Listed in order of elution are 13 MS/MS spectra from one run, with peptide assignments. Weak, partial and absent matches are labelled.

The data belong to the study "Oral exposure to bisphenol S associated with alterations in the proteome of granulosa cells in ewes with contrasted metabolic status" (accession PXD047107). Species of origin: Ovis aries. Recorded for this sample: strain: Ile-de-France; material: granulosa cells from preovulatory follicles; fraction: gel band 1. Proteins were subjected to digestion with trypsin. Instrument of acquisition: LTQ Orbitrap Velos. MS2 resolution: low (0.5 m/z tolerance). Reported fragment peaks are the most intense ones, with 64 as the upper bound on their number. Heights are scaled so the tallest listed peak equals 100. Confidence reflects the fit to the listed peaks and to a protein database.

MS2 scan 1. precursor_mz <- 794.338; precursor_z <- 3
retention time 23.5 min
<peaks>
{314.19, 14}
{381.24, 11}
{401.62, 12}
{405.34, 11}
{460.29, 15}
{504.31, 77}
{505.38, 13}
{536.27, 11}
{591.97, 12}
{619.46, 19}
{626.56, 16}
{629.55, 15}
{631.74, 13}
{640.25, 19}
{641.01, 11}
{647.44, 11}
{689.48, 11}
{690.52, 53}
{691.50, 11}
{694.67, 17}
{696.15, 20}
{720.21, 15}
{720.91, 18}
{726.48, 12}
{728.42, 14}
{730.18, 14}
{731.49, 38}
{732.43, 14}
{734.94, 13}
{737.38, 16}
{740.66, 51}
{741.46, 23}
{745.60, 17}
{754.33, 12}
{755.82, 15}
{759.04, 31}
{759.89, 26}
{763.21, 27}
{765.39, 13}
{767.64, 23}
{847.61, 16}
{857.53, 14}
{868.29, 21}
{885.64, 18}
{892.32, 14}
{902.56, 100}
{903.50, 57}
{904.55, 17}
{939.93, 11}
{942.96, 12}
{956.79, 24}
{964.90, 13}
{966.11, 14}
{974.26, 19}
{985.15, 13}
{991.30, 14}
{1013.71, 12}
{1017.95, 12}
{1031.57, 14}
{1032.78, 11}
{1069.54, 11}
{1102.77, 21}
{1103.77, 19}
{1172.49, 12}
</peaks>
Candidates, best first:
  APEHGHGVEGGNVAEPDADVTER and a calcium ion in place of two protons (+37.947 Da), position not fixed by the fragments (confidence 90%)
Assignments: y3 at 405.34 | y4 at 504.31 | y5 at 619.46 | y6 at 690.52 | y6 iso1 at 691.50 | b15-H2O 2+ at 731.49 | b15 2+ at 740.66 | y8 at 902.56 | y8 iso1 at 903.50 | y19 2+ at 974.26 | y9 at 1031.57 | y10 at 1102.77

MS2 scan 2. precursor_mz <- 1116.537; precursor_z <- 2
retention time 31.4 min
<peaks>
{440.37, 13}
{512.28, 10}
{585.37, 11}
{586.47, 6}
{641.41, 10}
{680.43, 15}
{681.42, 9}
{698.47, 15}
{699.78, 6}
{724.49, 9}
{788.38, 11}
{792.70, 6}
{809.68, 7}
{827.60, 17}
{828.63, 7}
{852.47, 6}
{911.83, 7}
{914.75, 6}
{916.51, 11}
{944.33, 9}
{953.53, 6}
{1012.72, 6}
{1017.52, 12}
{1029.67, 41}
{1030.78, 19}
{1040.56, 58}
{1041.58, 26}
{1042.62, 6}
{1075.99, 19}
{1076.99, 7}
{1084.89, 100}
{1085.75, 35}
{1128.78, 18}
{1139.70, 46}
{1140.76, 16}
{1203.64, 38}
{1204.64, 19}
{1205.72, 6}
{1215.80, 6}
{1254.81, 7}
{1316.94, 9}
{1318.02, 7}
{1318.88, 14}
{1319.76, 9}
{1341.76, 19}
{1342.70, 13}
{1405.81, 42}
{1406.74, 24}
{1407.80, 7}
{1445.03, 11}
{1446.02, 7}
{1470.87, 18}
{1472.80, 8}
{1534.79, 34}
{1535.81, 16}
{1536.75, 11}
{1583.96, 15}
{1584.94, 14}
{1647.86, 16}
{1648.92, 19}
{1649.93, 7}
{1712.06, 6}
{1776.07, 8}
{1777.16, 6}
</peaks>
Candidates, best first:
  SKIQKLESDVSTQM[+15.9949]E[+14.0157]YC[+57.0215]R (confidence 60%)
  SKIQKLESDVSTQM[+15.9949]EYC[+57.0215]R[+14.0157] (confidence 30%)
Assignments (best match): b4-NH3 at 440.37 | b5 at 585.37 | b5 iso1 at 586.47 | y4 at 641.41 | b6 at 698.47 | y5 at 788.38 | b7-H2O at 809.68 | b7 at 827.60 | b7 iso1 at 828.63 | b8 at 914.75 | y6 at 916.51 | b9-NH3 at 1012.72 | y7 at 1017.52 | b9 at 1029.67 | b9 iso1 at 1030.78 | b10 at 1128.78 | y9 at 1203.64 | y9 iso1 at 1204.64 | b11 at 1215.80 | b12 at 1316.94 | b12 iso1 at 1318.02 | y10 at 1318.88 | y10 iso1 at 1319.76 | y11 at 1405.81 | y11 iso1 at 1406.74 | b13 at 1445.03 | b13 iso1 at 1446.02 | y12 at 1534.79 | y12 iso1 at 1535.81 | y13 at 1647.86 | y13 iso1 at 1648.92 | y14 at 1776.07 | y14 iso1 at 1777.16

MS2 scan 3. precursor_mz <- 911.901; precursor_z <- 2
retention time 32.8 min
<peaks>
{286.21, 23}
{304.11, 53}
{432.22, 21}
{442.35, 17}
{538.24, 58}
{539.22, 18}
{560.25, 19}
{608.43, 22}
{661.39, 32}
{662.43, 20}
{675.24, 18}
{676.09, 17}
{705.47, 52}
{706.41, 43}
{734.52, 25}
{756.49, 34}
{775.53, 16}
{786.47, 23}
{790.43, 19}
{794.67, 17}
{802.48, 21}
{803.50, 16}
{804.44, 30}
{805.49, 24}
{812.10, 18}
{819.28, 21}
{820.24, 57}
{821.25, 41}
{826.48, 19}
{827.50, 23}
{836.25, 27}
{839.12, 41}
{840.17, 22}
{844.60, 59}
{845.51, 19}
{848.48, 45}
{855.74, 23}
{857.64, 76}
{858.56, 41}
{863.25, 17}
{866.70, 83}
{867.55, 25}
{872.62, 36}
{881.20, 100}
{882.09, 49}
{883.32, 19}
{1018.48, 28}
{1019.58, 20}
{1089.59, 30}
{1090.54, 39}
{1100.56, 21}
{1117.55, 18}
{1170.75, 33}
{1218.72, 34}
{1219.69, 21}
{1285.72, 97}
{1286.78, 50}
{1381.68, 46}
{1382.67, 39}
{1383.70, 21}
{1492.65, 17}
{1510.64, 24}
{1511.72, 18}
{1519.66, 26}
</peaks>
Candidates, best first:
  LAKEYEATLEDC[+57.0215]C[+57.0215]AK with a sodium ion in place of a proton (+21.982 Da) (unlocalised) (confidence 90%)
Assignments: b4 at 442.35 | y4 at 538.24 | y4 iso1 at 539.22 | b6 at 734.52 | y6-H2O at 786.47 | y6 at 804.44 | y13 2+ at 820.24 | b14 2+ at 839.12 | y14 2+ at 855.74 | y8 at 1018.48 | y9 at 1089.59 | b10 at 1170.75 | y10 at 1218.72 | y10 iso1 at 1219.69 | b11 at 1285.72 | b11 iso1 at 1286.78 | y11 at 1381.68 | y11 iso1 at 1382.67 | y12-H2O at 1492.65 | y12 at 1510.64 | y12 iso1 at 1511.72

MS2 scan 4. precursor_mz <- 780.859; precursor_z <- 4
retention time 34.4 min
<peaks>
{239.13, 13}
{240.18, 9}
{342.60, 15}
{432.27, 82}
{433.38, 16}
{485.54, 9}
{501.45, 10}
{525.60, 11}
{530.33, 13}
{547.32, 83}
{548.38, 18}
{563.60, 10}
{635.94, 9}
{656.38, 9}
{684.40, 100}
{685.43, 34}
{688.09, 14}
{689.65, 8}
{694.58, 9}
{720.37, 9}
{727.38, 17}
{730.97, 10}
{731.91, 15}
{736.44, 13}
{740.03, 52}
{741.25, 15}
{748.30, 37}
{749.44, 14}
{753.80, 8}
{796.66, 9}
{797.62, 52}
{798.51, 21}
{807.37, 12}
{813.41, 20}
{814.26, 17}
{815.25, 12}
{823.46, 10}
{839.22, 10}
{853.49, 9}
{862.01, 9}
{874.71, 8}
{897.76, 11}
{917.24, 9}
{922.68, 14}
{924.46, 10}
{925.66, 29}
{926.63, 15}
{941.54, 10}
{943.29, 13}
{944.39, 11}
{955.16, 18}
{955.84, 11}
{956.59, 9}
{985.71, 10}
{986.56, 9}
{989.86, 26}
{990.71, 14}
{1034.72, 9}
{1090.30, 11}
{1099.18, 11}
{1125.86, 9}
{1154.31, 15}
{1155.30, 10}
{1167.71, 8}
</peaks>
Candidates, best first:
  QKVGQLEEQC[+57.0215]QEPC[+57.0215]QDTVKIHDVTGR, carrying a calcium ion in place of two protons (+37.947 Da) at an undetermined site (confidence 40%)
Assignments: y4 at 432.27 | y4 iso1 at 433.38 | y5-NH3 at 530.33 | y5 at 547.32 | y5 iso1 at 548.38 | y10 2+ at 563.60 | y6 at 684.40 | y6 iso1 at 685.43 | b12 2+ at 748.30 | y14 2+ or b20 3+ at 813.41 | y8 at 925.66 | y8 iso1 at 926.63

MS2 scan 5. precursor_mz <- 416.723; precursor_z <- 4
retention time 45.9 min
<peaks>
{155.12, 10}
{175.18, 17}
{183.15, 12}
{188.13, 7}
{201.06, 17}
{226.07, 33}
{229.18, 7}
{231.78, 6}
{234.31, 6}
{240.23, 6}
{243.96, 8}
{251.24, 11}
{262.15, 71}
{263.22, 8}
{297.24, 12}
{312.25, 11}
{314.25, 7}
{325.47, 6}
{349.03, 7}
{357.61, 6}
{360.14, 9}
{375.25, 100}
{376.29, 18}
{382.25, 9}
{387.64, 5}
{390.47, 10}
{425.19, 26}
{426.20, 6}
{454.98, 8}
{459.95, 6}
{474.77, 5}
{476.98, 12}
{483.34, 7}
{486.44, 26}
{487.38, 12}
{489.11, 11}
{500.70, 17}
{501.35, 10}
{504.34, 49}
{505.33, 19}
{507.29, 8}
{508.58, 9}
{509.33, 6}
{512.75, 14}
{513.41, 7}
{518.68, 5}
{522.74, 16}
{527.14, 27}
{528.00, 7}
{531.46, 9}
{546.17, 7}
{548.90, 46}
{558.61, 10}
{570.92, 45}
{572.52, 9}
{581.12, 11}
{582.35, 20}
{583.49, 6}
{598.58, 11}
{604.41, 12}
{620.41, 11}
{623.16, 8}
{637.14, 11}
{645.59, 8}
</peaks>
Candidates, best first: unassigned

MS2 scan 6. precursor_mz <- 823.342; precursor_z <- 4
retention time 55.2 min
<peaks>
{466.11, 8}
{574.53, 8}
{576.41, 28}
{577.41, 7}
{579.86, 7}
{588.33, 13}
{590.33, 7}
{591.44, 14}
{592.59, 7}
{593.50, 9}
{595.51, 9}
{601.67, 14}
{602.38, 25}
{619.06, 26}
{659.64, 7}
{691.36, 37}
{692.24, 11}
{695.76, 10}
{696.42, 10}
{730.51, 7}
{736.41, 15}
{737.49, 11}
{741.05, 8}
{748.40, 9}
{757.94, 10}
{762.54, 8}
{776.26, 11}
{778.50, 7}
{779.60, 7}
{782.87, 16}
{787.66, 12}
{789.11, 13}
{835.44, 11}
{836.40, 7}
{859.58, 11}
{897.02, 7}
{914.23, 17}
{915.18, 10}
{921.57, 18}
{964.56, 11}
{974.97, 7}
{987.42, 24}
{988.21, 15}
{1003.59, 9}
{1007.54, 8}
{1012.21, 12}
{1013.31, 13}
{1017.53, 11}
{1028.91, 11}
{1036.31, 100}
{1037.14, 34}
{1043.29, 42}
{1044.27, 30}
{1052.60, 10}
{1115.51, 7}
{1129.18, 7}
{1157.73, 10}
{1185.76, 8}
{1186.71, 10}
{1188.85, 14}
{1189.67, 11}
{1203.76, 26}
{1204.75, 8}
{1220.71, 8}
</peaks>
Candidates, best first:
  QQSTC[+71.0371]KETGWPFC[+57.0215]ADEDWGEKC[+57.0215]PSGC[+57.0215]R (confidence 35%)
Assignments: y5 at 576.41 | y5 iso1 at 577.41 | b11 2+ at 659.64 | y17 3+ at 691.36 | b6-NH3 at 730.51 | y6 at 736.41 | y12 2+ at 741.05 | b15-H2O 2+ at 897.02 | y15 2+ at 914.23 | y16 2+ at 987.42 | b9-NH3 at 1017.53 | y17 2+ at 1036.31 | y18 2+ at 1129.18 | y19 2+ at 1157.73 | b10 at 1220.71

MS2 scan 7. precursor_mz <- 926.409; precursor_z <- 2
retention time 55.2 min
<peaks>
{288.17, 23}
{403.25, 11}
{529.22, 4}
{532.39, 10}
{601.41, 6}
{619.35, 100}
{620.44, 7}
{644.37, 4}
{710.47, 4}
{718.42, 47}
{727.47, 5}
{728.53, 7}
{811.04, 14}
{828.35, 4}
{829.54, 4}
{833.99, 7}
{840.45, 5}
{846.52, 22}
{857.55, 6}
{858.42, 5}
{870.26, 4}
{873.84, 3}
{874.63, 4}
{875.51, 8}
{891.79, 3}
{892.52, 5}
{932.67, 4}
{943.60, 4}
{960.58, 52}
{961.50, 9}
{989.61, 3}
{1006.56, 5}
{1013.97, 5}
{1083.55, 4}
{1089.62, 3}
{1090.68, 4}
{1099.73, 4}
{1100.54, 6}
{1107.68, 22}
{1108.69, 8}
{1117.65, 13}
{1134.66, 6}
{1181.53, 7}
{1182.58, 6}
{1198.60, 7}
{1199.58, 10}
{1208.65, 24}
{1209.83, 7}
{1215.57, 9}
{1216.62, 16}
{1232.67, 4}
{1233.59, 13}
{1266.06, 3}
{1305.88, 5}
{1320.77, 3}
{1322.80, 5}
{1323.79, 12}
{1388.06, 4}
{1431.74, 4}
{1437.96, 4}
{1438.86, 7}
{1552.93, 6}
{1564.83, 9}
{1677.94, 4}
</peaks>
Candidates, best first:
  ANNNDN[+0.9840]TFNQVSEDLR (confidence 85%)
  ANNN[+0.9840]DNTFNQVSEDLR (confidence 10%)
Order taken from the database: A1-N2, L15-R16
Assignments (best match): y2 at 288.17 | y3 at 403.25 | b5 at 529.22 | y4 at 532.39 | y5-H2O at 601.41 | y5 at 619.35 | y5 iso1 at 620.44 | b6 at 644.37 | y6 at 718.42 | b7-H2O at 727.47 | y7-NH3 at 829.54 | y14 2+ at 833.99 | y7 at 846.52 | b8-NH3 at 875.51 | b8 at 892.52 | y8-NH3 at 943.60 | y8 at 960.58 | y8 iso1 at 961.50 | b9 at 1006.56 | y9-H2O at 1089.62 | y9-NH3 at 1090.68 | y9 at 1107.68 | y9 iso1 at 1108.69 | b10 at 1134.66 | y10 at 1208.65 | y10 iso1 at 1209.83 | b11-H2O at 1215.57 | b11-NH3 at 1216.62 | b11 at 1233.59 | b12 at 1320.77 | y11 at 1323.79 | b13-H2O at 1431.74 | y12 at 1438.86 | b14 at 1564.83

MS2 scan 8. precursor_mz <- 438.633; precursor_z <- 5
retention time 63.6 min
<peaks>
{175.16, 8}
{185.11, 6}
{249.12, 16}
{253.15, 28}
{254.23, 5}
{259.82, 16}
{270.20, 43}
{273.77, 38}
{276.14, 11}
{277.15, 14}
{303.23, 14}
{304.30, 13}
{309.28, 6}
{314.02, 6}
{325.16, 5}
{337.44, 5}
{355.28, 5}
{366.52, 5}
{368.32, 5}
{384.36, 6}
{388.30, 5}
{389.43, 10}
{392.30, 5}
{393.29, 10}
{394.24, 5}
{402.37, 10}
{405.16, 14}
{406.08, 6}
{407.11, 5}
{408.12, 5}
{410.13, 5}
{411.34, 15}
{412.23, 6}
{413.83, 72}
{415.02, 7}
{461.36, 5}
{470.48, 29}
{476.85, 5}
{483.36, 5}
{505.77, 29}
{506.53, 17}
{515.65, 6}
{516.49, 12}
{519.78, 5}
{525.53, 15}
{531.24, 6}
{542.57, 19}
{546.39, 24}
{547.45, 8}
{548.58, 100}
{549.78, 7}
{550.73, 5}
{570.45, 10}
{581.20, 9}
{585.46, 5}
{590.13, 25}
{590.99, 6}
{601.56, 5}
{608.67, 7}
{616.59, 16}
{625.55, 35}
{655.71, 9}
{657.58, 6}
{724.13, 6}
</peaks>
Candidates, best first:
  LRFEPVHGLEAIC[+57.0215]DKFTR via the M+1 peak (confidence 99%)
Order taken from the database: L1-R2, F3-E4, P5-H7, G8-L9, C13-F16
Assignments: y1 at 175.16 | b2-NH3 at 253.15 | b2 at 270.20 | b4 2+ at 273.77 | y2 at 276.14 | y6 2+ at 413.83 | y7 2+ at 470.48 | y8 2+ at 505.77 | b9 2+ at 525.53 | b4 at 546.39 | b4 iso1 at 547.45 | y14 3+ at 548.58 | y9 2+ at 570.45 | b10 2+ at 590.13 | b11-H2O 2+ at 616.59 | b11 2+ at 625.55 | y11 2+ at 655.71

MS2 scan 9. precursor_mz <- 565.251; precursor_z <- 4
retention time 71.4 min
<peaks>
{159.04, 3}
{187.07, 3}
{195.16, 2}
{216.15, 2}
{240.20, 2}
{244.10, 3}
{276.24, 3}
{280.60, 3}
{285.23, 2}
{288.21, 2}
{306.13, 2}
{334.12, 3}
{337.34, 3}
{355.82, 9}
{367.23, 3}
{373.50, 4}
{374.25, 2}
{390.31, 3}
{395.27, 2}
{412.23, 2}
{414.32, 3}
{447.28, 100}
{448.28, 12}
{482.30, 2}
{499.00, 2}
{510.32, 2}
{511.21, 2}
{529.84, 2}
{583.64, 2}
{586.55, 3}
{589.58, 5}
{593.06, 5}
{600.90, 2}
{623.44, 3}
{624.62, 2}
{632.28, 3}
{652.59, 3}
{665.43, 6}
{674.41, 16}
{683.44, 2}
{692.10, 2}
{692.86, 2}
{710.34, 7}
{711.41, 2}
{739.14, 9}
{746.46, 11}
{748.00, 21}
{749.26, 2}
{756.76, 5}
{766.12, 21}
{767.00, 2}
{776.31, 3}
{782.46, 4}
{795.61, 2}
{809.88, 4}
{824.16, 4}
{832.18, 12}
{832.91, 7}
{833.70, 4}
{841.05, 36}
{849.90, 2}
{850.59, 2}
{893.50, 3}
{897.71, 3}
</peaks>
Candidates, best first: unknown

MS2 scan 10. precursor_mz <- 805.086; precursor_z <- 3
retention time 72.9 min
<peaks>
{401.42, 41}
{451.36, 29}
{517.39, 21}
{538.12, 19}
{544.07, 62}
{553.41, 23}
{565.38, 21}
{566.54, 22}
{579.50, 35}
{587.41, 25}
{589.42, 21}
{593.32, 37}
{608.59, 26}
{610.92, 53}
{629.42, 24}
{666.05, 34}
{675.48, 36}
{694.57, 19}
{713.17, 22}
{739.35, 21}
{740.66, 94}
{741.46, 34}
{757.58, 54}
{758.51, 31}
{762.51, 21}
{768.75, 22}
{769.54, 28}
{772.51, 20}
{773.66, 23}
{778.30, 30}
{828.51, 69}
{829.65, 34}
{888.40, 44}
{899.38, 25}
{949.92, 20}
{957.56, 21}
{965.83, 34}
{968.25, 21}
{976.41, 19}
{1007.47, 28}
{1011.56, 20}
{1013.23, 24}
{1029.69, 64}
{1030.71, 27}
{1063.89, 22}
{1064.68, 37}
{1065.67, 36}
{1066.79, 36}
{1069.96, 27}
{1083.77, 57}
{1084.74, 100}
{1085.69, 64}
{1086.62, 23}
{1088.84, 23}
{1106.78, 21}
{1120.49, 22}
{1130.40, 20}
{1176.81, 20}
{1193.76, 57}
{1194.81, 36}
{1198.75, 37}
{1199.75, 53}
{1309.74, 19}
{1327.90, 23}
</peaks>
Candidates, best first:
  AVLSAEQLRDDEVHAGLGELLR + a sodium ion in place of a proton (+21.982 Da) (site open) (confidence 90%)
Assignments: y3 at 401.42 | b6-H2O at 553.41 | y5 at 587.41 | b11 2+ at 610.92 | y12 2+ at 666.05 | b12 2+ at 675.48 | y7 at 757.58 | y7 iso1 at 758.51 | y8 at 828.51 | y8 iso1 at 829.65 | y9 at 965.83 | b19 2+ at 1007.47 | y18-H2O 2+ at 1013.23 | b20 2+ at 1063.89 | y10 at 1064.68 | b10 at 1083.77 | b21 2+ at 1120.49 | y11 at 1193.76 | y11 iso1 at 1194.81

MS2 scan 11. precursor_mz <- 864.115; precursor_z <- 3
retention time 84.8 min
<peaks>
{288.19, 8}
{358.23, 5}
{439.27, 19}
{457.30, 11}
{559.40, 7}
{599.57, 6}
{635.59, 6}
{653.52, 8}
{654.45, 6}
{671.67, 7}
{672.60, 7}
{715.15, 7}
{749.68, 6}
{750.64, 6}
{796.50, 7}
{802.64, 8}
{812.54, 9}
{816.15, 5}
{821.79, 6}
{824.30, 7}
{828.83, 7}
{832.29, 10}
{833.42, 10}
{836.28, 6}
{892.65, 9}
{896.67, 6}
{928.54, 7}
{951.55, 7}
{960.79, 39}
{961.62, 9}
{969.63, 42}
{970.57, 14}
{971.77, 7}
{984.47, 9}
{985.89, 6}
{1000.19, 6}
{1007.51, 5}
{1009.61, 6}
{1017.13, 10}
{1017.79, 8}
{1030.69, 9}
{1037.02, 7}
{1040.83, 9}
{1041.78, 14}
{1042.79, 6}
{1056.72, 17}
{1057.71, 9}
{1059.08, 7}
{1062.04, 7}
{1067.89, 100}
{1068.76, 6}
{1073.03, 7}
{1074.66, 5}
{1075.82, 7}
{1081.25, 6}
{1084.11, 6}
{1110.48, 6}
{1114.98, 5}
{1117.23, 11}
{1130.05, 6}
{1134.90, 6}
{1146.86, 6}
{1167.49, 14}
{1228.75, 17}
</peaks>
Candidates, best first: no reliable match

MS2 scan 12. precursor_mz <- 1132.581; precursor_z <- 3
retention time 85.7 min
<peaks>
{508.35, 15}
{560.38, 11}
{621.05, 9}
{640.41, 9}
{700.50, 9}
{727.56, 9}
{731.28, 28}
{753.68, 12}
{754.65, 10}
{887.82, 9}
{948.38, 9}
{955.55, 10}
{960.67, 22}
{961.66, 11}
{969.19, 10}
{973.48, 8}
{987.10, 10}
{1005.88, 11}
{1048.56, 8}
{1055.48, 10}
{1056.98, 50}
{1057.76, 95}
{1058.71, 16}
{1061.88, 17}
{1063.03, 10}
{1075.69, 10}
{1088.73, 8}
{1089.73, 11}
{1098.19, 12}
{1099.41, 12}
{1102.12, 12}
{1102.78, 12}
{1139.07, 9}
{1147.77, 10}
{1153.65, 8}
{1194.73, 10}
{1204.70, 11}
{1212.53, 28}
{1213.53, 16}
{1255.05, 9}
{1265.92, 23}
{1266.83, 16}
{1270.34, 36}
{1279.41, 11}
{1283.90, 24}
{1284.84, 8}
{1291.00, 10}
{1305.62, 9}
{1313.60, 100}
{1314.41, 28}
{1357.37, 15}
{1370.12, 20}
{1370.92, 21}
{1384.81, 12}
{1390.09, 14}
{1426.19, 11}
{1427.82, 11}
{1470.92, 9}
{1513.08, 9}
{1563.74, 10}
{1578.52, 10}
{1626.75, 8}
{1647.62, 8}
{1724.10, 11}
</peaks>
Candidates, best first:
  ATVVC[+71.0371]LISDFYPGSVNVVWKADGSTINQNVK (confidence 40%)
Assignments: b6-H2O at 640.41 | b9-H2O at 955.55 | y9 at 960.67 | y9 iso1 at 961.66 | b9 at 973.48 | y20 2+ at 1056.98 | b19 2+ at 1061.88 | y21 2+ at 1139.07 | y22 2+ at 1212.53 | b24 2+ at 1291.00 | y24 2+ at 1313.60 | y25 2+ at 1370.12 | y26 2+ at 1426.19

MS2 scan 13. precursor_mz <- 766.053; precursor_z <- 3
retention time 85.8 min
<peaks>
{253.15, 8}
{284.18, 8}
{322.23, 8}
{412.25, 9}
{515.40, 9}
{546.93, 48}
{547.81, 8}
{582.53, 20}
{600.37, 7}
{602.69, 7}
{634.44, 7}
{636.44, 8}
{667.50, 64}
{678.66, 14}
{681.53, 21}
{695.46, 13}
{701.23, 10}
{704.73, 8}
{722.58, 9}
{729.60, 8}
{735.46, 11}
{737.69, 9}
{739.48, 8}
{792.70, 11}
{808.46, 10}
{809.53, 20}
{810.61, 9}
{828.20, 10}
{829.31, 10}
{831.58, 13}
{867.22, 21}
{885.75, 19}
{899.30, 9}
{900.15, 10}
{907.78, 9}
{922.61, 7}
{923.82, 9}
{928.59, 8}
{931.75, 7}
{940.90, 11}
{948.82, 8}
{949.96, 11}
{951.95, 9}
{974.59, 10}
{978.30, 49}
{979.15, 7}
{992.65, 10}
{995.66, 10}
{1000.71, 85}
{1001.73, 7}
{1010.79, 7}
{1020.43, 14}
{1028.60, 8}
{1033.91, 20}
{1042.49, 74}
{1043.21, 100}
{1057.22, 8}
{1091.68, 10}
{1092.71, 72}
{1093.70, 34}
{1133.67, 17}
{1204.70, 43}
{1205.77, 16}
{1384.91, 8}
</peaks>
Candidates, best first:
  IVEGQDAEVGLAPWQVM[+15.9949]LFR with a sodium ion in place of a proton (+21.982 Da); the site is not settled (confidence 90%)
Assignments: y2 at 322.23 | y8 2+ at 546.93 | y4 or y9 2+ at 582.53 | y11 2+ at 667.50 | y5 at 681.53 | b7-H2O at 695.46 | b14-H2O 2+ at 735.46 | y13 2+ at 792.70 | b15 2+ at 808.46 | y6 at 809.53 | y6 iso1 at 810.61 | y14 2+ at 828.20 | y15 2+ at 885.75 | b17-H2O 2+ at 922.61 | b17 2+ at 931.75 | y16 2+ at 949.96 | y17 2+ at 978.30 | y7 at 995.66 | b10 at 1020.43 | y18 2+ at 1042.49 | y8 at 1092.71 | y8 iso1 at 1093.70 | b11 at 1133.67 | b12 at 1204.70 | b12 iso1 at 1205.77